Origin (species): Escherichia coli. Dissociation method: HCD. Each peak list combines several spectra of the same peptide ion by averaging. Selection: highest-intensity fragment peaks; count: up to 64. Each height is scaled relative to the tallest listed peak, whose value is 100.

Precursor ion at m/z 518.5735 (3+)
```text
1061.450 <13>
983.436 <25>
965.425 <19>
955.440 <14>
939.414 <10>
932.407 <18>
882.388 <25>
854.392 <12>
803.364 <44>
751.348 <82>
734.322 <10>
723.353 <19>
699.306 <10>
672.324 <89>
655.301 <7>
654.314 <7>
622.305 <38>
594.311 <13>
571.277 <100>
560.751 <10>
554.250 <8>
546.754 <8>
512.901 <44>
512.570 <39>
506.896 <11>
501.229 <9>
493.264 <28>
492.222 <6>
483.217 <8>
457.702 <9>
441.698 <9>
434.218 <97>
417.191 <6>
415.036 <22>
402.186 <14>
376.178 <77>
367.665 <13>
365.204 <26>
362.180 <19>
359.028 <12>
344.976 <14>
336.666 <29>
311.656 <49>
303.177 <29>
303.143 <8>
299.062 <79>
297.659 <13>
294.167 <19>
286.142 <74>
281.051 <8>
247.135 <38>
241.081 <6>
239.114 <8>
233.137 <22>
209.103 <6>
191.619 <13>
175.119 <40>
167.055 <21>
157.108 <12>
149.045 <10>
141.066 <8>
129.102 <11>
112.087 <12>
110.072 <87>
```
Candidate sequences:
1. RHAQEEMTHMQR, probability 0.99
PTMs: none; Matched intensity: 82%; Bonds covered: 11 of 11; Source protein: Bacterial non-heme ferritin (ftnA, P0A998)
Assigned peaks: immonium H = 110.072, immonium R-NH3 = 112.087, y1-H2O = 157.108, y1 = 175.119, HA internal = 209.103, TH internal = 239.114, b4++ = 247.135, y4++ = 286.142, b2 = 294.167, b5-NH3++ = 303.143, y2 = 303.177, b5++ = 311.656, y5++ = 336.666, b3 = 365.204, b6-NH3++ = 367.665, b6++ = 376.178, y6++ = 402.186, y3-NH3 = 417.191, y3 = 434.218, b7++ = 441.698, y7-H2O++ = 457.702, b8-H2O++ = 483.217, b8++ = 492.222, b4 = 493.264, prec-H2O+++ = 512.570, prec-NH3+++ = 512.901, y4-NH3 = 554.250, b9++ = 560.751, y4 = 571.277, a5 = 594.311, b5 = 622.305, y5-H2O = 654.314, y5-NH3 = 655.301, y5 = 672.324, y11++ = 699.306, a6 = 723.353, b6-NH3 = 734.322, b6 = 751.348, y6 = 803.364, a7 = 854.392, b7 = 882.388, y7 = 932.407, a8 = 955.440, b8-H2O = 965.425, b8 = 983.436, y8 = 1061.450